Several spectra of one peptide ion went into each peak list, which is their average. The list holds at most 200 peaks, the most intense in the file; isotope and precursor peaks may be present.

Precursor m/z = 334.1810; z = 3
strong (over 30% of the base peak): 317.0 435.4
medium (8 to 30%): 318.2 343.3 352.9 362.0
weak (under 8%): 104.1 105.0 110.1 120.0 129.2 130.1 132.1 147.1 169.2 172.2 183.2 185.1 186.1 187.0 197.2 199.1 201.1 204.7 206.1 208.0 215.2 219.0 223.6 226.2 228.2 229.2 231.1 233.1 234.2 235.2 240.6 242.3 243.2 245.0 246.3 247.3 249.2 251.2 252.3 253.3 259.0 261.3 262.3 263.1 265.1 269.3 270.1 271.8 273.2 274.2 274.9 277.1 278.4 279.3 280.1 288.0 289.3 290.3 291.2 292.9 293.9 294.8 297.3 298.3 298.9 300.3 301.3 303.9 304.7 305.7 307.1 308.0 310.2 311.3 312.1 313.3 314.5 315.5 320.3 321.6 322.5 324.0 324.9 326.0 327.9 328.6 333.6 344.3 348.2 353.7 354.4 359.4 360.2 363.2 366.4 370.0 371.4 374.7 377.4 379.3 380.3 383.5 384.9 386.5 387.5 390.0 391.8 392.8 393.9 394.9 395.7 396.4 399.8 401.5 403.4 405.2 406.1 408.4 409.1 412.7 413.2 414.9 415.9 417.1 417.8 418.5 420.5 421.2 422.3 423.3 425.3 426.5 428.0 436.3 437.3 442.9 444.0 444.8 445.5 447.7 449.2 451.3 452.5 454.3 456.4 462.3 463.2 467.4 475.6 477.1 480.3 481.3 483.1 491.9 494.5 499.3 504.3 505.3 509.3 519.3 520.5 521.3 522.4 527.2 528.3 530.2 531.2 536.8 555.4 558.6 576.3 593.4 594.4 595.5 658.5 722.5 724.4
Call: MFEIHPVK
Match probability: 99%
PTMs: none
Chemical formula: C47H73N11O11S
Matched intensity: 44%
Protein match: Undecaprenyl-phosphate 4-deoxy-4-formamido-L-arabinose transferase (arnC, P77757)
Protein positions: 1-8
Protein's organism: Escherichia coli
Residues whose order the peaks leave open: I4-H5, P6-K8
Peaks accounted for:
435.4: y7^2+
352.9: y6-H2O^2+
362.0: y6^2+
343.3: y3
251.2: a2
297.3: y5^2+
593.4: y5
279.3: b2
594.4: y5 isotope

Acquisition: The sample material stems from Escherichia coli. Peptide fragmentation: CID. Fragment m/z values are accurate only to about 0.5.